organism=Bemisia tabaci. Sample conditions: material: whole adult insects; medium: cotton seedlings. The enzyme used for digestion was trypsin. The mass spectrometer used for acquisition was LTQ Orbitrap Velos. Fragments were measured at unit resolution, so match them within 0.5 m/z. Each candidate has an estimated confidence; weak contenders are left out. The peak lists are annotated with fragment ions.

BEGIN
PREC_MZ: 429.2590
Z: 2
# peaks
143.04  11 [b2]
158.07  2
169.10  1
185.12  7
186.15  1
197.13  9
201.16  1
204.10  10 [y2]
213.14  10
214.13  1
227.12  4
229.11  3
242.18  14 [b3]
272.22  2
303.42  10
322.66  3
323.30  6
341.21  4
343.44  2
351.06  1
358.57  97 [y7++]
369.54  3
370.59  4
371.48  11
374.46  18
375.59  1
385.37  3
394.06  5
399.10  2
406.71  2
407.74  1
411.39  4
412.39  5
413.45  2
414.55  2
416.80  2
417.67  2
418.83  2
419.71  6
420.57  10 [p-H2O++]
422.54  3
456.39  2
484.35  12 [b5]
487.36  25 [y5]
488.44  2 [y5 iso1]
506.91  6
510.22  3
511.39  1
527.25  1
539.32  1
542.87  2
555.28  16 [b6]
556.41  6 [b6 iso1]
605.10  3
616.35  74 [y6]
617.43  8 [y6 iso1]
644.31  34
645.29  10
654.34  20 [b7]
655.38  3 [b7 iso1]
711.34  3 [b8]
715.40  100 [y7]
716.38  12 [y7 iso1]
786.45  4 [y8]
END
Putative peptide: AAVELAVGK
Reliability: 99%
Calculated monoisotopic mass: 856.5018 Da
Precursor mass error: +1.9 ppm
Intensity explained: 67%
Order not shown by the fragments: none